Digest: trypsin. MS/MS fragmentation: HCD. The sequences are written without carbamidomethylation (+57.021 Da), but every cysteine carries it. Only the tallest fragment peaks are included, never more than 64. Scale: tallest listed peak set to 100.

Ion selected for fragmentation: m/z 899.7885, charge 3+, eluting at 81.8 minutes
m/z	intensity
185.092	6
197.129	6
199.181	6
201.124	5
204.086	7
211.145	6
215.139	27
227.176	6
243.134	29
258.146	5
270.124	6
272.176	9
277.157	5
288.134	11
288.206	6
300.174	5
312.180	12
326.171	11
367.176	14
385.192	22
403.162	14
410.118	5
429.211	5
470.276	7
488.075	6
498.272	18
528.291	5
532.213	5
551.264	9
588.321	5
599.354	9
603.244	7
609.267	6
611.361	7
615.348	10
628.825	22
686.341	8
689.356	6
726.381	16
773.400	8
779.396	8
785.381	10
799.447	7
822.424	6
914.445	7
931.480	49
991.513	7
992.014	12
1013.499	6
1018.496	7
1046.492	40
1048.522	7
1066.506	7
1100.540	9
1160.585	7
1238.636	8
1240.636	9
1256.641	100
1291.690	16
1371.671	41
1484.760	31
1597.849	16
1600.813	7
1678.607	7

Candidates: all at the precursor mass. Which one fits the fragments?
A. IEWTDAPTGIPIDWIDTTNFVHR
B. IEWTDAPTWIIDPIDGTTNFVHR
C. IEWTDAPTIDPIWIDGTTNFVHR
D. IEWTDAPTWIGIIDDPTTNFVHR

Option B. Ion matches (b and y): 5 for A, 13 for B, 7 for C and 7 for D.

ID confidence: near certain, 99%
Interpreted peaks:
199.181 → internal-II-CO
211.145 → internal-PI
215.139 → a2
227.176 → internal-II
243.134 → b2
270.124 → internal-WT-H2O
272.176 → internal-WI-CO
288.134 → internal-WT
300.174 → internal-WI
312.180 → y2
326.171 → internal-IDP
403.162 → internal-WTD
429.211 → b3
498.272 → internal-PTWI
611.361 → internal-PTWII
628.825 → y11++
686.341 → y12++
726.381 → internal-PTWIID
773.400 → y6
914.445 → y8-NH3
931.480 → y8
991.513 → y17++
992.014 → y17++ iso1
1046.492 → y9
1238.636 → y11-H2O
1256.641 → y11
1371.671 → y12
1484.760 → y13
1597.849 → y14